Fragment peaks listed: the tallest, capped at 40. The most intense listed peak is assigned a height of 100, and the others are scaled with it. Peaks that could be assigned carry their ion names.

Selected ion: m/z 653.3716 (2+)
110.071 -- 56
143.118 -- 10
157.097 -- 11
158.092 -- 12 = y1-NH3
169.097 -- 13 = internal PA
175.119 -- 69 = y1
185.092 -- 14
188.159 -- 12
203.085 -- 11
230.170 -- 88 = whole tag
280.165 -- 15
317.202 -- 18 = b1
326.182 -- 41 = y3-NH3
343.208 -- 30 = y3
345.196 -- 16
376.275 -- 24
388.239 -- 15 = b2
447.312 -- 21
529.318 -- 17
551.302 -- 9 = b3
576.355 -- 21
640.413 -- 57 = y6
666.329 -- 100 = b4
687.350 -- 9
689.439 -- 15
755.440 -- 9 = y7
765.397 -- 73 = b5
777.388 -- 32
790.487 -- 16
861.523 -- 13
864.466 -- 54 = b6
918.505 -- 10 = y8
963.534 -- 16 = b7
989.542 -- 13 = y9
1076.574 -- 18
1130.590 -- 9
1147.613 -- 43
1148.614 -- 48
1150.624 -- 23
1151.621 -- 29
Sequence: [TMT6plex]-SAYDVVVPAR
Probability: 99%
Mods: a TMT 6/10/11-plex tag on the N-terminus | Elemental formula: C56[13C]4H97N14[15N]O17 | Backbone bonds with an ion: 8 of 9 | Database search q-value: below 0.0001 | Protein: Deoxyuridine 5'-triphosphate nucleotidohydrolase (dUTPase, Q9V3I1) | Residues: 48-57 | Measured neutral mass: 1304.729 Da

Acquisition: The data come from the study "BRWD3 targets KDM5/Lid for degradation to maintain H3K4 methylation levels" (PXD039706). The sample material stems from Drosophila melanogaster. The sample: material: embryos; time: 18-24 h after egg laying; extract: anti-HA immunoprecipitation; mixed conditions: BRWD3-HA IP and Oregon-R control IP, 3 replicates each. The proteins were cleaved with trypsin. The peptide ions were fragmented by HCD; the mass spectrometer was Orbitrap Fusion.